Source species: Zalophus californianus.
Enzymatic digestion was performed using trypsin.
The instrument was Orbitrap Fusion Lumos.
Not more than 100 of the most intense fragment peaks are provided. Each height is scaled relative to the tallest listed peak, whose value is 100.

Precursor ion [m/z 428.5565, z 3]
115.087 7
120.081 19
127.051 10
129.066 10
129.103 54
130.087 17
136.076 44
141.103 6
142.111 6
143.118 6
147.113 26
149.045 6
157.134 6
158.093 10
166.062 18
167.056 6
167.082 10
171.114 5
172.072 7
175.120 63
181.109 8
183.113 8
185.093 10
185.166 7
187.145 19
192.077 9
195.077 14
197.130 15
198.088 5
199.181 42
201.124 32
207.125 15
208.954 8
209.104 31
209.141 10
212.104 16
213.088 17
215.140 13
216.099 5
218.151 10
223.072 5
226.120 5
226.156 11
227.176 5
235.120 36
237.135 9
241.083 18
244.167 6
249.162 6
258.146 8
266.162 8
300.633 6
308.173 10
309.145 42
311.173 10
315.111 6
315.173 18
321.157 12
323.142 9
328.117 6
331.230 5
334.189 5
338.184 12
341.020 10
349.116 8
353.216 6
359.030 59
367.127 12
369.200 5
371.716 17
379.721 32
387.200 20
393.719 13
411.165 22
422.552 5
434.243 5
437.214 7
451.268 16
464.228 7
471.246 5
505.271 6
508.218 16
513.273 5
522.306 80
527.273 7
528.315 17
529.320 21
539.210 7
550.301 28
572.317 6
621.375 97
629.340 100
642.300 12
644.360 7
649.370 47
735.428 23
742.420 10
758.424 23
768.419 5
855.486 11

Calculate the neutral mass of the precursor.
It is 1282.648 Da, since (m/z − 1.00728) × 3 gives that value.

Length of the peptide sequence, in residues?
11 residues in total.

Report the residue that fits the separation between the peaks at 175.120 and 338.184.
Gap 163.064: tyrosine (Y), residue mass 163.063.

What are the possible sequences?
{"QEGNPHVALYR": 0.99}

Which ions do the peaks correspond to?
136.076 Imm-Y, 158.093 y1-17, 175.120 y1, 241.083 b2-17, 308.173 HVA internal, 321.157 y2-17, 323.142 b6-18(2+), 334.189 PHV internal, 338.184 y2, 379.721 y6(2+), 411.165 b4-18, 422.552 prec-18(3+), 434.243 y3-17, 451.268 y3, 508.218 b5-18, 522.306 y4, 621.375 y5, 855.486 y7

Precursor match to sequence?
The mass error is +4.5 ppm, as the calculated m/z is 428.5546.

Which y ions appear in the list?
y1, y2, y3, y4, y5, y6 and y7.

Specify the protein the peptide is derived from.
Hypoxia up-regulated protein 1 (HYOU1, A0A6J2BYW2), residues 107 to 117.

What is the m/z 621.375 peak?
The identity of the m/z 621.375 peak is y5: the last 5 residues (VALYR), charge 1+.